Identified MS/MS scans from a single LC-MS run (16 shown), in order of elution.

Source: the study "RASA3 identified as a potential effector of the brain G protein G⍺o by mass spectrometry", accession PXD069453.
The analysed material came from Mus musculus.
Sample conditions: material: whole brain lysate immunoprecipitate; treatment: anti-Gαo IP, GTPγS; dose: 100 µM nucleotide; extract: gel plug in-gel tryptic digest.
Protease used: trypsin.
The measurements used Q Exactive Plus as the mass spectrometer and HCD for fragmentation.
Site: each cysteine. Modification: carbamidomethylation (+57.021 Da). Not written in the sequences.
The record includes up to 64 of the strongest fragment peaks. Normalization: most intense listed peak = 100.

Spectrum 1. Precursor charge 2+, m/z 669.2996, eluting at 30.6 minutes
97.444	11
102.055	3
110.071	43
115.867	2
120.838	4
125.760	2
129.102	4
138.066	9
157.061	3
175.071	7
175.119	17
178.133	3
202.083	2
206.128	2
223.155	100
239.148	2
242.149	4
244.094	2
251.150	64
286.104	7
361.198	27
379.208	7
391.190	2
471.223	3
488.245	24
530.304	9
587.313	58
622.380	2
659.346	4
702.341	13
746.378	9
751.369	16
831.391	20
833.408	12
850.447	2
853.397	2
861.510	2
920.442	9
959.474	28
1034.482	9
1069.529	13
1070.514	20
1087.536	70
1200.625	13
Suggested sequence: SSENSSSEGNALR
Estimated probability: 90%
Monoisotopic mass: 1336.5855 Da | Share of listed intensity explained: 13% | Backbone bonds with an ion: 8 of 12
Interpreted peaks:
y1	175.119
y5	530.304
y6	659.346
y7	746.378
y8	833.408
y9	920.442
y10	1034.482
b2	175.071
b2-H2O	157.061
b3-H2O	286.104
imm E	102.055
Further peaks fit a co-eluting peptide: HIQKEDVPSER (2+), giving b2 251.150, b3 379.208, y3 391.190, y4 488.245, y5 587.313, y6 702.341, b6 751.369, y8 959.474, y9 1087.536, y10 1200.625

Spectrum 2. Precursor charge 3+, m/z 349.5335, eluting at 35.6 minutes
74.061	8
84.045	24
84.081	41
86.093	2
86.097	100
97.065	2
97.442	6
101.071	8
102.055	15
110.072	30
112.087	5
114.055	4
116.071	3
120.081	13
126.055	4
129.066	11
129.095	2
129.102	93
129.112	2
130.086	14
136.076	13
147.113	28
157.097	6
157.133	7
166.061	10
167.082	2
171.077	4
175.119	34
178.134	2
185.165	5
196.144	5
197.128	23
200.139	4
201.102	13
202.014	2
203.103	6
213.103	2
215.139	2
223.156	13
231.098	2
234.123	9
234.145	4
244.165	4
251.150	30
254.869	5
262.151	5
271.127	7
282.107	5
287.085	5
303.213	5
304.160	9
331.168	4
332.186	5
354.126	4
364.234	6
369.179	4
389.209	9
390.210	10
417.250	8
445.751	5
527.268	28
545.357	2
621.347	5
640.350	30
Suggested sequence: GVLHLHQSR
Estimated probability: 99%
Monoisotopic mass: 1045.5781 Da | Share of listed intensity explained: 56% | Backbone bonds with an ion: 7 of 8
Interpreted peaks:
y1	175.119
y2	262.151
y3	390.210
y4	527.268
y5	640.350
y6²⁺	389.209
y7²⁺	445.751
b2	157.097
a2	129.102
int. LH-CO	223.156
int. LH	251.150
int. LHL	364.234
imm Q-NH3	84.045
imm L/I	86.097
imm Q	101.071
imm H	110.072
imm R-NH3	112.087
imm R	129.112

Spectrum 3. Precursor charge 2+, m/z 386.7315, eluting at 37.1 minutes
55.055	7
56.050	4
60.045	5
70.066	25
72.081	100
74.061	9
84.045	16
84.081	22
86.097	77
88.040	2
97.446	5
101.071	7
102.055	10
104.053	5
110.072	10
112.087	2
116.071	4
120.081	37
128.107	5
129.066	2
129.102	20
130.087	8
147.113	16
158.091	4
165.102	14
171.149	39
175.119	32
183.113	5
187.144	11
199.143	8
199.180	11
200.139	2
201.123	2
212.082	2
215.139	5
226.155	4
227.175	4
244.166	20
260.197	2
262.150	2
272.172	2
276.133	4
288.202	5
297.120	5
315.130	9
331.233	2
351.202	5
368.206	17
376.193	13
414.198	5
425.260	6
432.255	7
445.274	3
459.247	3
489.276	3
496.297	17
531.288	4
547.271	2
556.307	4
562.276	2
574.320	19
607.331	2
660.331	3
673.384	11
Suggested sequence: VVENALK
Estimated probability: 99%
Monoisotopic mass: 771.4491 Da | Share of listed intensity explained: 52% | Backbone bonds with an ion: 6 of 6
Interpreted peaks:
y1	147.113
y2	260.197
y3	331.233
y4	445.274
y5	574.320
y6	673.384
b2	199.143
y1-H2O	129.102
y1-NH3	130.087
y5-H2O	556.307
a2	171.149
int. ENA-H2O	297.120
int. ENA	315.130
int. VENA	414.198
imm V	72.081
imm E-H2O	84.045
imm K-NH3	84.081
imm L/I	86.097
imm E	102.055

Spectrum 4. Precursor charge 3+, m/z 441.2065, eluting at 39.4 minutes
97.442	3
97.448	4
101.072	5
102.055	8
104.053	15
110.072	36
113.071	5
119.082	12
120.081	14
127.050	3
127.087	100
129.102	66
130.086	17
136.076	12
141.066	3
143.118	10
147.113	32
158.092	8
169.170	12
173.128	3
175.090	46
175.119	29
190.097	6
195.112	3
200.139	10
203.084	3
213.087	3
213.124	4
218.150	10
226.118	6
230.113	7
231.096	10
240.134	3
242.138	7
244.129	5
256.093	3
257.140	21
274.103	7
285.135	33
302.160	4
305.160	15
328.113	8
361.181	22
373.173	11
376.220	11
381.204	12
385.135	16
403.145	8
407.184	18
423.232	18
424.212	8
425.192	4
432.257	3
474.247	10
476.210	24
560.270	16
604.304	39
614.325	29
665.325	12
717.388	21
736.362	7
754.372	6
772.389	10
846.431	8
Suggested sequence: AMGDTEIKDGER
Estimated probability: 99%
Monoisotopic mass: 1320.5980 Da | Share of listed intensity explained: 29% | Backbone bonds with an ion: 8 of 11
Interpreted peaks:
y1	175.119
y3	361.181
y4	476.210
y5	604.304
y6	717.388
y7	846.431
y8²⁺	474.247
y10²⁺	560.270
b2	203.084
y1-NH3	158.092
a2	175.090
int. GDT-H2O	256.093
int. GDT	274.103
int. GDTE	403.145
imm E	102.055
imm M	104.053

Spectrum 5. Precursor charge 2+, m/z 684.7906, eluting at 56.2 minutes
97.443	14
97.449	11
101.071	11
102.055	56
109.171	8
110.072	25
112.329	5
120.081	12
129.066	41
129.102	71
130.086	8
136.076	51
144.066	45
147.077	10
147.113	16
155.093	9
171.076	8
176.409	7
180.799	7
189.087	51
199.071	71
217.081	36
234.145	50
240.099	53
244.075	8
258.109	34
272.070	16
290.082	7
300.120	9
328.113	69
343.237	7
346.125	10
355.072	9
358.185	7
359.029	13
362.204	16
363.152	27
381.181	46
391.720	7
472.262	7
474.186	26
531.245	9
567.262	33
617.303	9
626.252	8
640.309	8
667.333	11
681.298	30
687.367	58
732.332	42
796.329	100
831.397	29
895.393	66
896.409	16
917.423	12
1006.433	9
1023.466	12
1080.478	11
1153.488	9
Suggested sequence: DTEQVDNWM(ox)SK
Estimated probability: 99%
Monoisotopic mass: 1367.5663 Da | Share of listed intensity explained: 64% | Backbone bonds with an ion: 9 of 10
Interpreted peaks:
y1	147.113
y2	234.145
y3	381.181
y4	567.262
y5	681.298
y6	796.329
y7	895.393
y8	1023.466
b2	217.081
b3	346.125
b4	474.186
y1-H2O	129.102
y1-NH3	130.086
y5-CH4SO	617.303
y6-CH4SO	732.332
y7-CH4SO	831.397
y8-NH3	1006.433
b2-H2O	199.071
b3-H2O	328.113
a2	189.087
int. EQ-H2O	240.099
int. EQ	258.109
imm Q	101.071
imm E	102.055

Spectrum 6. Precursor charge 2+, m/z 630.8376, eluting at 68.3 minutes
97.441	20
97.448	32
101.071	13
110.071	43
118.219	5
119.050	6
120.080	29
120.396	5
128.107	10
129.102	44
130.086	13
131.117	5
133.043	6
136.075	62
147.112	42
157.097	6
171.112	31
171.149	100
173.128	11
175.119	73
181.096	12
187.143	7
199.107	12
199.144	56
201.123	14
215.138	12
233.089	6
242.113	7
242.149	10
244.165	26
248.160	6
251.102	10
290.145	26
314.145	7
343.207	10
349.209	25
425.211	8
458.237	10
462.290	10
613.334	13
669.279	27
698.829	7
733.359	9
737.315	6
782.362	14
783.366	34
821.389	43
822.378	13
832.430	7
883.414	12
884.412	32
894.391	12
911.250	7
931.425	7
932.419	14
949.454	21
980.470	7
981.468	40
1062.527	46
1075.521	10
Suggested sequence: VVLQDEDITTK
Estimated probability: 99%
Monoisotopic mass: 1259.6609 Da | Share of listed intensity explained: 37% | Backbone bonds with an ion: 7 of 10
Interpreted peaks:
y1	147.112
y2	248.160
y3	349.209
y4	462.290
y7	821.389
y8	949.454
y9	1062.527
b2	199.144
y1-H2O	129.102
y1-NH3	130.086
y8-H2O	931.425
y8-NH3	932.419
b7-NH3	782.362
a2	171.149
imm Q	101.071

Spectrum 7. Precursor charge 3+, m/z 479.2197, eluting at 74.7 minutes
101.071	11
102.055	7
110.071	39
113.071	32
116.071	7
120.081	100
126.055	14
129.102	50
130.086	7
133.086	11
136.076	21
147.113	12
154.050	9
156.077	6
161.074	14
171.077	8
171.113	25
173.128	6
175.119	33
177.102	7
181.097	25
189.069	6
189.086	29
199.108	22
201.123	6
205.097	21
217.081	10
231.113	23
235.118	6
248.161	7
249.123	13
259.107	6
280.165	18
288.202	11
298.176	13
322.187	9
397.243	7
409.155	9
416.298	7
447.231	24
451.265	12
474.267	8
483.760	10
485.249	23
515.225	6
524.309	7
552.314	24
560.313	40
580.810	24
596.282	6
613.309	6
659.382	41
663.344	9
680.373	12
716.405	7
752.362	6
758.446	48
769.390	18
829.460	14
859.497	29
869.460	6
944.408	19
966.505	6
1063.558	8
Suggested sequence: SEFKDESQYFR
Estimated probability: 99%
Monoisotopic mass: 1434.6416 Da | Share of listed intensity explained: 25% | Backbone bonds with an ion: 6 of 10
Interpreted peaks:
y1	175.119
y2	322.187
y3	485.249
y4	613.309
y7	944.408
b2	217.081
y4-NH3	596.282
a2	189.086
imm Q	101.071
imm E	102.055
imm F	120.081
imm Y	136.076

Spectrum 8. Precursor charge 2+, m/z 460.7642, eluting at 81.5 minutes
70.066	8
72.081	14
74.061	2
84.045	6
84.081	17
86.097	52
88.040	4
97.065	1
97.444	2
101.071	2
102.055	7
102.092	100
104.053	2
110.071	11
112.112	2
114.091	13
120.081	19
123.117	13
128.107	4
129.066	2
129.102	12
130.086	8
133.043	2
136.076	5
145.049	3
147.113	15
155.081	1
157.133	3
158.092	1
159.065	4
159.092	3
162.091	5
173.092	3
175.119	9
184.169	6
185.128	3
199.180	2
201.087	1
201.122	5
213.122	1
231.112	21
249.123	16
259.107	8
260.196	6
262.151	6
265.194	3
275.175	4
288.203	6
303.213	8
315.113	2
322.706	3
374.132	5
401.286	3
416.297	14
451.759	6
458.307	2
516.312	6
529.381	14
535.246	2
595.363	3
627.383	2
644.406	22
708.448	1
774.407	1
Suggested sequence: EFDLLRK
Estimated probability: 99%
Monoisotopic mass: 919.5127 Da | Share of listed intensity explained: 45% | Backbone bonds with an ion: 5 of 6
Interpreted peaks:
y1	147.113
y2	303.213
y3	416.297
y4	529.381
y4²⁺	265.194
y5	644.406
y5²⁺	322.706
b6	774.407
y1-H2O	129.102
y1-NH3	130.086
y5-NH3	627.383
b2-H2O	259.107
b3-H2O	374.132
a1	102.055
a2	249.123
parent-H2O²⁺	451.759
imm E-H2O	84.045
imm K-NH3	84.081
imm L/I	86.097
imm D	88.040
imm F	120.081

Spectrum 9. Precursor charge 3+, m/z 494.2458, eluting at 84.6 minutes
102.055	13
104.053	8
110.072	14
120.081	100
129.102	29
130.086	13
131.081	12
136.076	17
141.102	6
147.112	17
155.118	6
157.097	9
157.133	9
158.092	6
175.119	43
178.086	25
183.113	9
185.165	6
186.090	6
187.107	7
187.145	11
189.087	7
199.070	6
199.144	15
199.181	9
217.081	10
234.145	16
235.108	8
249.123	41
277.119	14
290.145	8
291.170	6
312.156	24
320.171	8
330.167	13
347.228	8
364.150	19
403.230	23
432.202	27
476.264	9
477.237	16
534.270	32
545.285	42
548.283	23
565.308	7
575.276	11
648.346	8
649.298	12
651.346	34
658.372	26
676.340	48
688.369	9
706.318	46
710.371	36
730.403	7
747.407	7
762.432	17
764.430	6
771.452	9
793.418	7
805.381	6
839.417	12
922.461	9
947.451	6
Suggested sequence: YRVEQVGDMIDR
Estimated probability: 99%
Monoisotopic mass: 1479.7140 Da | Share of listed intensity explained: 29% | Backbone bonds with an ion: 9 of 11
Interpreted peaks:
y1	175.119
y2	290.145
y3	403.230
y4	534.270
y5	649.298
y6	706.318
y7	805.381
b2	320.171
b4	548.283
b5	676.340
b8	947.451
y1-NH3	158.092
a5	648.346
imm E	102.055
imm M	104.053
imm Y	136.076

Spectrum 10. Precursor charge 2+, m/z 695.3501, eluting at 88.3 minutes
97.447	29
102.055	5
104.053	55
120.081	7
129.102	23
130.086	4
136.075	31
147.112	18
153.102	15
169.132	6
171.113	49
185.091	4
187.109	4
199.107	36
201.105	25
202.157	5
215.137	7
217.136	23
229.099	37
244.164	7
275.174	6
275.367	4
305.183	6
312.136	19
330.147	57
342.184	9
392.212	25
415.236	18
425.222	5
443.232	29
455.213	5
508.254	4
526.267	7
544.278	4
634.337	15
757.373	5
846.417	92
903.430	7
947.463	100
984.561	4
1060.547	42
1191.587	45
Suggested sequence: TPMITPDLESGTK
Estimated probability: 99%
Monoisotopic mass: 1388.6857 Da | Share of listed intensity explained: 82% | Backbone bonds with an ion: 8 of 12
Interpreted peaks:
y1	147.112
y3	305.183
y4	392.212
y6	634.337
y8	846.417
y9	947.463
y10	1060.547
y11	1191.587
b2	199.107
b3	330.147
b4	443.232
b5	544.278
y1-H2O	129.102
y1-NH3	130.086
b3-H2O	312.136
b4-H2O	425.222
b5-H2O	526.267
a2	171.113
a4	415.236
int. PM-CO	201.105
int. IT	215.137
int. PM	229.099
int. PMI	342.184
int. PDLE	455.213
imm E	102.055
imm M	104.053

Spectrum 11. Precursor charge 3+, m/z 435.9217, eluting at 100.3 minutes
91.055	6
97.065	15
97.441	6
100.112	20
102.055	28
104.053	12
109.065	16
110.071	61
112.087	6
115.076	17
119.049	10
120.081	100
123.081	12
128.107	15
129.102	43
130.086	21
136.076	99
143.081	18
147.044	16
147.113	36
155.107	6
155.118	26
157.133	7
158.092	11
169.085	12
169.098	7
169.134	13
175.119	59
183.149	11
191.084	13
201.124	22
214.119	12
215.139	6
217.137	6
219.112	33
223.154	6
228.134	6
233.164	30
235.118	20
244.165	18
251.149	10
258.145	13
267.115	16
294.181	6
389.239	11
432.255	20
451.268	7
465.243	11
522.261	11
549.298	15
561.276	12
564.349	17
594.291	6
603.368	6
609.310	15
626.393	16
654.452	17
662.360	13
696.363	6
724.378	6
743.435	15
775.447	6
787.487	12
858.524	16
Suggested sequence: VNPHAALTLLEK
Estimated probability: 99%
Monoisotopic mass: 1304.7452 Da | Share of listed intensity explained: 22% | Backbone bonds with an ion: 6 of 11
Interpreted peaks:
y1	147.113
y3	389.239
y5	603.368
y7	787.487
y8	858.524
b2	214.119
y1-H2O	129.102
y1-NH3	130.086
y2-H2O	258.145
imm E	102.055
imm H	110.071

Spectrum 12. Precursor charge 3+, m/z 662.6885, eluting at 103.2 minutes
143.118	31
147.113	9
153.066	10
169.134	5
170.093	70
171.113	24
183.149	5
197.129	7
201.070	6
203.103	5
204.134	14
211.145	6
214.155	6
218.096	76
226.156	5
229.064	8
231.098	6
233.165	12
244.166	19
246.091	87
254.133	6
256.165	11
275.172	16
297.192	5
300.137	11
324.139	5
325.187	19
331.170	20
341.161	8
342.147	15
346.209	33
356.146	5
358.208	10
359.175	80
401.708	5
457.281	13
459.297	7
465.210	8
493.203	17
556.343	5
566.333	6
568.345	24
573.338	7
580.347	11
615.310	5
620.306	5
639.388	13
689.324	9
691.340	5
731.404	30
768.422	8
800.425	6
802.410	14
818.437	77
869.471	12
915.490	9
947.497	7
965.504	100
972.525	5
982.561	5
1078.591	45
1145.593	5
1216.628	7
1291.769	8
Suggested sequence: VAPEEHPMLLTEAPLNPK
Estimated probability: 90%
Monoisotopic mass: 1985.0292 Da | Share of listed intensity explained: 14% | Backbone bonds with an ion: 9 of 17
Interpreted peaks:
y1	147.113
y2	244.166
y3	358.208
y5	568.345
y6	639.388
y7	768.422
y8	869.471
y9	982.561
b2	171.113
y2-H2O	226.156
a2	143.118
Further peaks fit a co-eluting peptide: NMLFSGTNIAAGK (2+), giving y2 204.134, b2 246.091, y3 275.172, y4 346.209, b3 359.175, y6 573.338, y8 731.404, y9 818.437, y10 965.504, y11 1078.591

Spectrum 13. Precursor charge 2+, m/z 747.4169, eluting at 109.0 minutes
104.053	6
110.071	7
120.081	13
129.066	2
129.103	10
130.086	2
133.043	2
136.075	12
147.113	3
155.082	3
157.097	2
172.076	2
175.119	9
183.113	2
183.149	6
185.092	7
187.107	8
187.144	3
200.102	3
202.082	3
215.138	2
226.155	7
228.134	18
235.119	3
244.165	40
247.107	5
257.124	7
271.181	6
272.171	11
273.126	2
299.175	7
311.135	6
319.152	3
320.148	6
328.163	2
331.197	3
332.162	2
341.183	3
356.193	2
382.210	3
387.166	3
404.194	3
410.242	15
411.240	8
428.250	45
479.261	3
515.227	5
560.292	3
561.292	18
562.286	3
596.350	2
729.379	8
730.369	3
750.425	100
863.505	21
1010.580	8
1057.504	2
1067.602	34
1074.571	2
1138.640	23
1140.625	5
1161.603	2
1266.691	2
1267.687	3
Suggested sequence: GAVQAGFLPGPAGVPR
Estimated probability: 99%
Monoisotopic mass: 1492.8150 Da | Share of listed intensity explained: 51% | Backbone bonds with an ion: 10 of 15
Interpreted peaks:
y1	175.119
y2	272.171
y6	596.350
y8	750.425
y9	863.505
y10	1010.580
y11	1067.602
y12	1138.640
y13	1266.691
b2	129.066
b3	228.134
b4	356.193
y4-NH3	411.240
int. GV-CO	129.103
int. PG	155.082
int. GV	157.097
int. QA	200.102
int. QAG	257.124
int. QAGF	404.194
int. PGPAGV	479.261
imm F	120.081
y13 isotope	1267.687

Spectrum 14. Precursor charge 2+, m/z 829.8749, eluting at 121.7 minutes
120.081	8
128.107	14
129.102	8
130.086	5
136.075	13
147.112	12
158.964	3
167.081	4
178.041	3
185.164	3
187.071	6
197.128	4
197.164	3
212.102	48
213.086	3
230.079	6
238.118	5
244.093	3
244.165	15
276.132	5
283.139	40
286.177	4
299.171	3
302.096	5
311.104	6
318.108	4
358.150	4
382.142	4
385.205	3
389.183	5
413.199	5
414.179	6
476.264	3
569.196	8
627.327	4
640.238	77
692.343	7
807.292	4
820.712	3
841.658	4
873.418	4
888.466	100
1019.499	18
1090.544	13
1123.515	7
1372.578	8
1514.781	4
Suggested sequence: (pyro)-QDMPNAMPVSELTDK
Estimated probability: 90%
Monoisotopic mass: 1657.7328 Da | Share of listed intensity explained: 68% | Backbone bonds with an ion: 6 of 14
Interpreted peaks:
y1	147.112
y4	476.264
y6	692.343
y8	888.466
y9	1019.499
y10	1090.544
b5	569.196
b6	640.238
y1-H2O	129.102
y1-NH3	130.086
int. PV	197.128
int. PN	212.102
int. PNA	283.139
int. PVSE	413.199
int. MPNA	414.179

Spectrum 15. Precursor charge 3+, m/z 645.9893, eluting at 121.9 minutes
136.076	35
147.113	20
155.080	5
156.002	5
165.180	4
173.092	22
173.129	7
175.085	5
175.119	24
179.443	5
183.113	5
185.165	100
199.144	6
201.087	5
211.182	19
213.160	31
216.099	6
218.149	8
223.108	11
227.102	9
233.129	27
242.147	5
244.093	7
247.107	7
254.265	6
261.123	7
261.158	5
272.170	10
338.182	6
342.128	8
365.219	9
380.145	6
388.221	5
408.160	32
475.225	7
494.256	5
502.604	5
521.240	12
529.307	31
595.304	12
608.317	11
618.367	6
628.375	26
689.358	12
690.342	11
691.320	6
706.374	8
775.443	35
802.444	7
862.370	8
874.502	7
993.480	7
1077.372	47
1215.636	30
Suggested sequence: EAPYM(ox)LPEDVFVEKPR
Estimated probability: 99%
Monoisotopic mass: 1934.9448 Da | Share of listed intensity explained: 38% | Backbone bonds with an ion: 8 of 15
Interpreted peaks:
y1	175.119
y2	272.170
y4	529.307
y5	628.375
y6	775.443
y6²⁺	388.221
y7	874.502
y10	1215.636
y10²⁺	608.317
b2	201.087
a2	173.092
int. PED	342.128
int. PYM(ox)	408.160
int. PYM(ox)L	521.240
imm Y	136.076

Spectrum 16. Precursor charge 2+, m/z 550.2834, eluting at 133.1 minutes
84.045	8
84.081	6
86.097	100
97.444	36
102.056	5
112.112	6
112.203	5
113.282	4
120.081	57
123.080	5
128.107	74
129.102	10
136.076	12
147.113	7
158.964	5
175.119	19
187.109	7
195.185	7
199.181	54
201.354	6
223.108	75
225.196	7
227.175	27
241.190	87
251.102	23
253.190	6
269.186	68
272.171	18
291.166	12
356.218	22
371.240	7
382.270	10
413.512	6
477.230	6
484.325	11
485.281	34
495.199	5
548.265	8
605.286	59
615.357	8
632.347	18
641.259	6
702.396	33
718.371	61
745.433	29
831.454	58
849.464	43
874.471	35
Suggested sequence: SYFSMLVPR
Estimated probability: 99%
Monoisotopic mass: 1098.5532 Da | Share of listed intensity explained: 38% | Backbone bonds with an ion: 6 of 8
Interpreted peaks:
y1	175.119
y2	272.171
y3	371.240
y4	484.325
y6	702.396
y7	849.464
b2	251.102
y7-H2O	831.454
a2	223.108
imm L/I	86.097
imm F	120.081
imm Y	136.076